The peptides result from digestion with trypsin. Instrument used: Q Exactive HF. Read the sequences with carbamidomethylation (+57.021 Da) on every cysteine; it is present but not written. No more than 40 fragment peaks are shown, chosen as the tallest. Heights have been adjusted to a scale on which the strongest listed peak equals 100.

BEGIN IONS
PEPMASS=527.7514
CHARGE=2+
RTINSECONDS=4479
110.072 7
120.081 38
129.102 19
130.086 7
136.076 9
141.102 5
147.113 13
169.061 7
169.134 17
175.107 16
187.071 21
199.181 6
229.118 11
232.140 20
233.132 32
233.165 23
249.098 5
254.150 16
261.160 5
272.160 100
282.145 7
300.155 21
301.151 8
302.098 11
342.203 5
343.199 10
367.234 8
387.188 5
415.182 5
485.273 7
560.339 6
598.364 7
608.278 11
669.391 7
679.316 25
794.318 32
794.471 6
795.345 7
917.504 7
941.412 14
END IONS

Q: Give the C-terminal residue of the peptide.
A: Arginine, written R.

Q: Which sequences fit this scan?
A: IFDAFNDGR
Probability correct: 99%

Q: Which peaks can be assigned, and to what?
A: immonium F (120.081) | y2 (232.140) | a2 (233.165) | b2 (261.160) | y5 (608.278) | y6 (679.316) | y8 (941.412)